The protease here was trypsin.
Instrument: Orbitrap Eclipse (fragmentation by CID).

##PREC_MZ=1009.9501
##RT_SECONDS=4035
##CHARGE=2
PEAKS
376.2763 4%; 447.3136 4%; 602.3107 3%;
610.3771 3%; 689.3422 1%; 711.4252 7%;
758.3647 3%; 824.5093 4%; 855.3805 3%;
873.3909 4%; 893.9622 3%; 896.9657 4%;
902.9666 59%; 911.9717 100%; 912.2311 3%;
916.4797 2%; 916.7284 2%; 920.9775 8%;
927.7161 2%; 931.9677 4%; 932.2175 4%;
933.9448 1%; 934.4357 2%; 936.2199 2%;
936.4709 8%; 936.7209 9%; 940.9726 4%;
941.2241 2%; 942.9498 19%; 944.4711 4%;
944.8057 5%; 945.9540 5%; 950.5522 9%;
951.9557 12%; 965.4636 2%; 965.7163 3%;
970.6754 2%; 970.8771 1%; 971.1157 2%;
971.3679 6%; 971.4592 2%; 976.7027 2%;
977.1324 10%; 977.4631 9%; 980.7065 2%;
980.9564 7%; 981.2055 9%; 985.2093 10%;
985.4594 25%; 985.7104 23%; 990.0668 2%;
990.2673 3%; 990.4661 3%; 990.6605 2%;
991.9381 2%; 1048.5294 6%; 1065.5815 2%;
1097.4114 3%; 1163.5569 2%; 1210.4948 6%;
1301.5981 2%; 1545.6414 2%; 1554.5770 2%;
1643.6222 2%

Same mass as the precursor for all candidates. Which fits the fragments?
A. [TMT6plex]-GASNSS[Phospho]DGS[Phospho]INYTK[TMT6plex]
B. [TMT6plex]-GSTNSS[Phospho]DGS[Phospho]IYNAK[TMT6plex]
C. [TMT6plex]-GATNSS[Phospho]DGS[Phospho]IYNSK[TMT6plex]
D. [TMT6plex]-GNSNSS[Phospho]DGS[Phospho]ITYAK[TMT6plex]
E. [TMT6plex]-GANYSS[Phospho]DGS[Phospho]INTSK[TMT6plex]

D. Matched b and y fragment ions: 2 for A, 3 for B, 2 for C, 11 for D and 2 for E.

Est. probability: 95%
Ion assignments: y1 376.2763 | y2 447.3136 | y3 610.3771 | y4 711.4252 | y5 824.5093 | y7 1048.5294 | y8 1163.5569 | b4 602.3107 | b5 689.3422 | b7 971.3679 | b13 1643.6222 | y7-H3PO4 950.5522 | y8-H3PO4 1065.5815 | b6-H3PO4 758.3647 | b7-H3PO4 873.3909 | b9-H3PO4 1097.4114 | b10-H3PO4 1210.4948 | b12-H2O 1554.5770 | b13-H3PO4 1545.6414